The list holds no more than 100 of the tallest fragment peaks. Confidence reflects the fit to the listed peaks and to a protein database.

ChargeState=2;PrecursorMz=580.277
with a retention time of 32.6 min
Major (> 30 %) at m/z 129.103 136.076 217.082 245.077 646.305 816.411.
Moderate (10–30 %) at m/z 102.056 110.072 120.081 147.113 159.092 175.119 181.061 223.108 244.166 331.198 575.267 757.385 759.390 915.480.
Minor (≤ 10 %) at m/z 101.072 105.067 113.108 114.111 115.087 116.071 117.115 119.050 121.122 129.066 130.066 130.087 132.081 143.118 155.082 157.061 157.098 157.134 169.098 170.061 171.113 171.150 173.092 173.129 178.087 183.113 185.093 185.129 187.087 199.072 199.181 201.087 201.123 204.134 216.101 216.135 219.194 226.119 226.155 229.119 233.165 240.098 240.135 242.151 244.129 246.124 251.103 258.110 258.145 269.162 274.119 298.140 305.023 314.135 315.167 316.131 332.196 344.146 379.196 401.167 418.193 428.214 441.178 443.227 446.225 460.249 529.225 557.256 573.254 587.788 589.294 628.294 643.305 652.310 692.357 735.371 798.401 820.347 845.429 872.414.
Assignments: 147.11: y1 +K; 244.17: y2 +P; 331.20: y3 +S; 446.23: y4 +D; 575.27: y5 +E; 646.31: y6 +A; 759.39: y7 +L; 816.41: y8 +G; 915.48: y9 +V; 245.08: b2 +DE; 344.15: b3 +V; 401.17: b4 +G; 129.10: y1-H2O; 130.09: y1-NH3; 226.16: y2-H2O; 428.21: y4-H2O; 557.26: y5-H2O; 628.29: y6-H2O; 798.40: y8-H2O; 217.08: a2; 143.12: int GL-CO; 157.10: int VG; 157.13: int LA-CO; 171.11: int GL; 173.09: int AE-CO; 185.09: int SP; 185.13: int LA; 201.09: int AE; 201.12: int EV-CO; 229.12: int EV; 242.15: int GLA; 102.06: E immonium
Peptide call: DEVGLAEDSPK
Conf.: very strong
Chemical formula: C48H78N12O21
Share of listed intensity explained: 56%
Cleavages seen: 9 of 10
Protein match: E3 ubiquitin-protein ligase RNF213 (RNF213, Q63HN8)
Position in protein: 2844-2854
Taxon: Homo sapiens
Neutral mass: 1158.539 Da
Order taken from the database: D1-E2

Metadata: This one is from Homo sapiens. Method used for fragmentation: HCD.